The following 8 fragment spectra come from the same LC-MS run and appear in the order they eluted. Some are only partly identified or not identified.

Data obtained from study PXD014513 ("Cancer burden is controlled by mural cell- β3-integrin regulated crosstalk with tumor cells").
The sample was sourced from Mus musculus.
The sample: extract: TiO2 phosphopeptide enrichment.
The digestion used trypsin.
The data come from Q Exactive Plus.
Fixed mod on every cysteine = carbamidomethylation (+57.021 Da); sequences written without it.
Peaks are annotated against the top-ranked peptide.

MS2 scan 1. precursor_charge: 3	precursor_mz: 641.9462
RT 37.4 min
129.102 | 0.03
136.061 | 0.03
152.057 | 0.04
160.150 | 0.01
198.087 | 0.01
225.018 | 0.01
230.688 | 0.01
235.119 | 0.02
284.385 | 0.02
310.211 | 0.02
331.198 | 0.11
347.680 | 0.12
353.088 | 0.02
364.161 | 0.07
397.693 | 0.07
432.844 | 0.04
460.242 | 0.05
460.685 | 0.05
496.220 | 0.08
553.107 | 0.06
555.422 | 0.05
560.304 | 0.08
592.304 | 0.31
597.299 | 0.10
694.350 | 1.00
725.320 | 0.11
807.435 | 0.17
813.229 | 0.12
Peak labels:
mz,ion
129.102,y1-18
235.119,internal-PH
310.211,internal-PVL
331.198,y3
347.680,y6^2
353.088,b3
364.161,internal-PHE
460.242,y4
460.685,b9-98^2
597.299,y5
694.350,y6
807.435,y7
Best candidate: ANS[Phospho]KSEGS[Phospho]PVLPHEPSK, probability 0.50; or ANSKS[Phospho]EGS[Phospho]PVLPHEPSK, probability 0.25; or ANS[Phospho]KS[Phospho]EGSPVLPHEPSK, probability 0.10
Same sequence; the site is what is uncertain.

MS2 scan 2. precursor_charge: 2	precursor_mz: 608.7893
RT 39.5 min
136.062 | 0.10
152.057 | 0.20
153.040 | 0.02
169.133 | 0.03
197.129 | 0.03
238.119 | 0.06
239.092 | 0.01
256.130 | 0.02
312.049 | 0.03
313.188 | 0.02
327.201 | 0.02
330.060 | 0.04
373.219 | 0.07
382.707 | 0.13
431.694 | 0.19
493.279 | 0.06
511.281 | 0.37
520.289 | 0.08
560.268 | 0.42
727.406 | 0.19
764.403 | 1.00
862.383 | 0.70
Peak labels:
mz,ion
169.133,internal-PV-28
197.129,internal-PV
238.119,b3-18
256.130,b3
373.219,y3
382.707,y8-98^2
431.694,y8^2
764.403,y8-98
862.383,y8
Best candidate: ASPVPGPGT[Phospho]PTR, probability 0.80

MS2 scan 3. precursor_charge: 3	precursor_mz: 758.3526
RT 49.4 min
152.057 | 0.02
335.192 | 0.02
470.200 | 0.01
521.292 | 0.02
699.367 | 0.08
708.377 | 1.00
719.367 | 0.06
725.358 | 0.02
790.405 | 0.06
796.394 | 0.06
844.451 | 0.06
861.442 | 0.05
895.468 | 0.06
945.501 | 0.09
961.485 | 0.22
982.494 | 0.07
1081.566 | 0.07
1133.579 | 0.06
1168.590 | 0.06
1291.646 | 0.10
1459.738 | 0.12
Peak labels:
mz,ion
844.451,y7
945.501,y8
961.485,y18^2
1133.579,y10
1291.646,y12
1459.738,y14
Best candidate: SS[Phospho]PPVEHPAGTSTTDNDVIIR, probability 0.65; or S[Phospho]SPPVEHPAGTSTTDNDVIIR, probability 0.25
Same sequence; the site is what is uncertain.

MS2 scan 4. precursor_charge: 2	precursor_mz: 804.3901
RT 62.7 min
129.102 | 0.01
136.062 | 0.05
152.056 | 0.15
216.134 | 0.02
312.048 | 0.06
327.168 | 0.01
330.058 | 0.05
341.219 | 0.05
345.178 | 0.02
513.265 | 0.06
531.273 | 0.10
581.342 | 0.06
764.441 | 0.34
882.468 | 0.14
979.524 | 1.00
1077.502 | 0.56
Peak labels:
mz,ion
129.102,y1-18
216.134,b2
327.168,b3-18
341.219,y3
345.178,b3
513.265,b5-18
531.273,b5
882.468,y8-98
979.524,y9-98
1077.502,y9
Best candidate: SKESVPDFPLS[Phospho]PPK, probability 0.90

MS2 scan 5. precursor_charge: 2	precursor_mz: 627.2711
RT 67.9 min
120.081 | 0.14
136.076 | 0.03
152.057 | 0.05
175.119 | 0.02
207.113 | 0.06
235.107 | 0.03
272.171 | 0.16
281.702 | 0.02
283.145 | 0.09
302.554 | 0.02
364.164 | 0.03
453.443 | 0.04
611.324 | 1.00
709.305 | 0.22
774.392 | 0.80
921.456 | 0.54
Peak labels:
mz,ion
120.081,imm(F)
136.076,imm(Y)
175.119,y1
207.113,a2
235.107,b2
272.171,y2
364.164,b3-18
611.324,y6-98
709.305,y6
774.392,y7-98
921.456,y8-98
Best candidate: FSFYGNVS[Phospho]PR, probability 0.99

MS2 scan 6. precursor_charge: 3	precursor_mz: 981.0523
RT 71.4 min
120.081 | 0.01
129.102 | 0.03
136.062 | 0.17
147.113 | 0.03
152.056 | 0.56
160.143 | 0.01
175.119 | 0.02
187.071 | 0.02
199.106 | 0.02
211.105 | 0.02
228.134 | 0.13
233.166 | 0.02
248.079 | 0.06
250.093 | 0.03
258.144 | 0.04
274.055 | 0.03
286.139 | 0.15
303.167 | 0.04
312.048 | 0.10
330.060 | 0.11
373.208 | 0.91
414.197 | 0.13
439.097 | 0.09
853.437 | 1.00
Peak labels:
mz,ion
120.081,imm(F)
129.102,y1-18
147.113,y1
187.071,b2
258.144,a3
286.139,b3
373.208,y3
414.197,b4
Best candidate: ADVQLFMADDAYS[Phospho]HHS[Phospho]GVDYADPEK, probability 0.15; or ADVQLFMADDAYSHHS[Phospho]GVDY[Phospho]ADPEK, probability 0.15; or ADVQLFMADDAYS[Phospho]HHSGVDY[Phospho]ADPEK, probability 0.10; or ADVQLFMADDAY[Phospho]SHHS[Phospho]GVDYADPEK, probability 0.05
Same sequence; the site is what is uncertain.

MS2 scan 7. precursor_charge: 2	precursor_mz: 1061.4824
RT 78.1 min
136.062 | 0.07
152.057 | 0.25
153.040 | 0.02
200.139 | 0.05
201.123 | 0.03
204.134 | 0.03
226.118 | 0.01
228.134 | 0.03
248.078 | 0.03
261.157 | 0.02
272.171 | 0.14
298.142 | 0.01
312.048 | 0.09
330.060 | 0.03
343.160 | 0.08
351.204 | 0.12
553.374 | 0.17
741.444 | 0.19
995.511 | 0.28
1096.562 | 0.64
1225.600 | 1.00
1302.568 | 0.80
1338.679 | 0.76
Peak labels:
mz,ion
204.134,y2
261.157,internal-IF
351.204,y3
995.511,y10
1096.562,y11
1225.600,y12
1338.679,y13
Best candidate: ATLS[Phospho]DSEIETNSATSAIFGK, probability 0.55; or AT[Phospho]LSDSEIETNSATSAIFGK, probability 0.20; or ATLSDS[Phospho]EIETNSATSAIFGK, probability 0.15
Same sequence; the site is what is uncertain.

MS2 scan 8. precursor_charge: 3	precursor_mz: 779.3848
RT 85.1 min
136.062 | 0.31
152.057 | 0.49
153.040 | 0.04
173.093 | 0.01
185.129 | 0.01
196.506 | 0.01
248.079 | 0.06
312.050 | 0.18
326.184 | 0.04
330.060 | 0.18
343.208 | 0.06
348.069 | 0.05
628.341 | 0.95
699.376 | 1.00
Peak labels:
mz,ion
173.093,b2
185.129,internal-AL
326.184,y3-17
343.208,y3
628.341,b7
699.376,y7
Best candidate: TALPTSGSS[Phospho]TGELELLAGEVPAR, probability 0.15; or TALPTSGS[Phospho]STGELELLAGEVPAR, probability 0.15; or TALPTS[Phospho]GSSTGELELLAGEVPAR, probability 0.15; or TALPT[Phospho]SGSSTGELELLAGEVPAR, probability 0.10
Same sequence; the site is what is uncertain.